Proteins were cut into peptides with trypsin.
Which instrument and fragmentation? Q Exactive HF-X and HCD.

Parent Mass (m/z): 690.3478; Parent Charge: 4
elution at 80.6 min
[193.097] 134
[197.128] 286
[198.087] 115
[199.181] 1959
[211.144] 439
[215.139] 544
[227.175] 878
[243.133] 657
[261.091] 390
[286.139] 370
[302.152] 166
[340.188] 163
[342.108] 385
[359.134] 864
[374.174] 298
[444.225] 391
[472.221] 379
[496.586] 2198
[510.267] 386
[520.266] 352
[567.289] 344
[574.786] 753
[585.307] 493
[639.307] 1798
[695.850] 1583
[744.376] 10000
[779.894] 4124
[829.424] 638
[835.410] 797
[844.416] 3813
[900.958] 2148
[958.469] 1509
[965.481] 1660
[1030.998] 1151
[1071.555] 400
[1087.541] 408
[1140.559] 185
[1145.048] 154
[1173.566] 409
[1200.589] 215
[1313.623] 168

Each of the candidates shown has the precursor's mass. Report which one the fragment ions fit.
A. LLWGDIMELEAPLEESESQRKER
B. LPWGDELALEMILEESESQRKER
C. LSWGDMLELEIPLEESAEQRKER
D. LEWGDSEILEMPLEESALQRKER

LLWGDIMELEAPLEESESQRKER, candidate A.

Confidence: 99%
Annotation:
199.18  a2
211.14  internal PL
215.14  internal EL-CO
227.18  b2
243.13  internal EL
261.09  internal ME
286.14  internal GDI
340.19  internal PLE
359.13  internal WGD
374.17  internal IME
472.22  internal LWGD
496.59  y12+++
510.27  y8++
520.27  y13+++
567.29  b5-H2O
574.79  y9++
585.31  b5
639.31  y10++
695.85  y11++
744.38  y12++
779.89  y13++
829.42  b7
835.41  y14-H2O++
844.42  y14++
900.96  y15++
958.47  b8
965.48  y16++
1031.00  y17++
1071.56  b9
1087.54  y18++
1145.05  y19++
1173.57  y20++
1200.59  b10